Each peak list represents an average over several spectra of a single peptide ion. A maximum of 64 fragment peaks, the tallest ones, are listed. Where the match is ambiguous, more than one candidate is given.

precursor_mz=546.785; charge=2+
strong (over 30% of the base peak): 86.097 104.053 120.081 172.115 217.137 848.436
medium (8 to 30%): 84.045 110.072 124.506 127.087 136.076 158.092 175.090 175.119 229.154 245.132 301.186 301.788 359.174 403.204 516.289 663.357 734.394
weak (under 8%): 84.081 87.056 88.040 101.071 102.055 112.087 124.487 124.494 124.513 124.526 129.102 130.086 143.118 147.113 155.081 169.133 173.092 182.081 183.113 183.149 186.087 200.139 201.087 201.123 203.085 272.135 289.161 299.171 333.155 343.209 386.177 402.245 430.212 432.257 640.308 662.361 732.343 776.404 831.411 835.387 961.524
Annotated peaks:
immonium L/I 86.097
immonium N 87.056
immonium M 104.053
immonium R-NH3 112.087
immonium F 120.081
y(1)-NH3 158.092
y(1) 175.119
NA internal 186.087
a(2) 217.137
b(2) 245.132
y(2)-NH3 272.135
y(2) 289.161
INA internal 299.171
NAF internal 333.155
b(3) 359.174
y(3)-NH3 386.177
y(3) 403.204
b(4) 430.212
y(4) 516.289
y(5) 663.357
y(6) 734.394
y(7)-NH3 831.411
y(7) 848.436
y(8) 961.524
Proposed sequence: MINAFLNNR
Posterior probability: 0.99
Mods: none; Chemical formula: C47H77N15O13S; Calculated monoisotopic mass: 1091.5546 Da; Backbone bonds with an ion: 8 of 8; Residues the ladder does not order: none

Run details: Sample: Escherichia coli. The experiment used HCD for fragmentation.